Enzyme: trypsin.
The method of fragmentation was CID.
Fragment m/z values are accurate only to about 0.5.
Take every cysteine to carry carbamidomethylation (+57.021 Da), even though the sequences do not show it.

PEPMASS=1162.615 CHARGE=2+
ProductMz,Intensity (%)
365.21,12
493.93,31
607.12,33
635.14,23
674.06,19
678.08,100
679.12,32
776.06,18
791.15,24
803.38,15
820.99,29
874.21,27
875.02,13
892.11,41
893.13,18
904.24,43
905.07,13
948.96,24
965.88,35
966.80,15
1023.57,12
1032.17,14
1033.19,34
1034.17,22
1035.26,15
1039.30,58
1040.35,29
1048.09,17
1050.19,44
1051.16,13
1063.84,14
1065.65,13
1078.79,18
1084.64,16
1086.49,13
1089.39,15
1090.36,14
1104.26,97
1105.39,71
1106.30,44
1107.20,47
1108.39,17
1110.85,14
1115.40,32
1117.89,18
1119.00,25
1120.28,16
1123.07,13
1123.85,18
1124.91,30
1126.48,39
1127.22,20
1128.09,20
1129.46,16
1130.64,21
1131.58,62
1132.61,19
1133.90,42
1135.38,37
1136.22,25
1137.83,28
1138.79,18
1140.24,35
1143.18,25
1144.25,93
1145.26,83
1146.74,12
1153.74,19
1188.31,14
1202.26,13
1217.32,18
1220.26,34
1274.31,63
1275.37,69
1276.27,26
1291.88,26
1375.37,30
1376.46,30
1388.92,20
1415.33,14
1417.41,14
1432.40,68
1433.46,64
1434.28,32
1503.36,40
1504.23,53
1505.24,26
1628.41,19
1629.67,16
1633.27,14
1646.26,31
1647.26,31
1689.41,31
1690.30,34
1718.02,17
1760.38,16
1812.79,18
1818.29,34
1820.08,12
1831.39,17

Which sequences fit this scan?
FVFLGAGEAGTGIAELIALEMSK
Certainty: 99%
Lower-ranked matches: nothing close

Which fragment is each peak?
| m/z | ion |
|---|---|
| 493.93 | y4+ |
| 607.12 | y5+ |
| 635.14 | b6+ |
| 674.06 | b7-H2O+ |
| 678.08 | y6+ |
| 679.12 | y6+ isotope |
| 791.15 | y7+ |
| 820.99 | b8+ |
| 874.21 | b9-H2O+ |
| 875.02 | b9-H2O+ isotope |
| 892.11 | b9+ |
| 893.13 | b9+ isotope |
| 904.24 | y8+ |
| 905.07 | y8+ isotope |
| 965.88 | y20++ |
| 1032.17 | b11-H2O+ |
| 1033.19 | y9+ |
| 1034.17 | y9+ isotope |
| 1039.30 | y21++ |
| 1050.19 | b11+ |
| 1051.16 | b11+ isotope |
| 1104.26 | y10+ |
| 1105.39 | y10+ isotope |
| 1107.20 | b12+ |
| 1108.39 | b12+ isotope |
| 1202.26 | b13-H2O+ |
| 1217.32 | y11+ |
| 1220.26 | b13+ |
| 1274.31 | y12+ |
| 1375.37 | y13+ |
| 1376.46 | y13+ isotope |
| 1415.33 | y14-NH3+ |
| 1432.40 | y14+ |
| 1433.46 | y14+ isotope |
| 1503.36 | y15+ |
| 1628.41 | b17-H2O+ |
| 1689.41 | y17+ |
| 1690.30 | y17+ isotope |
| 1812.79 | b19-H2O+ |

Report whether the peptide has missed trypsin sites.
It has none.

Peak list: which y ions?
y4, y5, y6, y7, y8, y9, y10, y11, y12, y13, y14, y15, y17, y20 and y21.